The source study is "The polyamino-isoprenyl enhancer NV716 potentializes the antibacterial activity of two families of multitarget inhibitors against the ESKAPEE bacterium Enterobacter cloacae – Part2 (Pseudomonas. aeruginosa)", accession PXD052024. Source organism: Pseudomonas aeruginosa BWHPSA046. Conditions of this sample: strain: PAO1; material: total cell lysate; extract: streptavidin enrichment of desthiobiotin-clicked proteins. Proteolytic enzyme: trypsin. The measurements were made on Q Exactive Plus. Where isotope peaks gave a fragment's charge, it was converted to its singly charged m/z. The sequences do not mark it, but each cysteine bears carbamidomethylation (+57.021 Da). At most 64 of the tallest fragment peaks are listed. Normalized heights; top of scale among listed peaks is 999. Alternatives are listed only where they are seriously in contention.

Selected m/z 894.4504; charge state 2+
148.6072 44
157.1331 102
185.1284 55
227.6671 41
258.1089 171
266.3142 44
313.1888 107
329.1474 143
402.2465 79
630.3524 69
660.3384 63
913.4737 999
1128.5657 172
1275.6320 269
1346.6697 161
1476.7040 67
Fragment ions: a2 157.1331, b2 185.1284, internal-QE 258.1089, b3 313.1888, internal-QEA 329.1474, y3 402.2465, y5 630.3524, b6 660.3384, y8 913.4737, y10 1128.5657, y11 1275.6320, y12 1346.6697
Rank 1: AIQEAFSQPGELDINR, 99%
Error: +0.7 ppm
Bonds covered: 8 of 15
Source protein: DNA topoisomerase 1 (topA, Q9HZJ5)
Measured neutral mass: 1786.886 Da
Stretches of unproven order: A1-I2, S7-Q8, P9-E11, L12-D13, I14-R16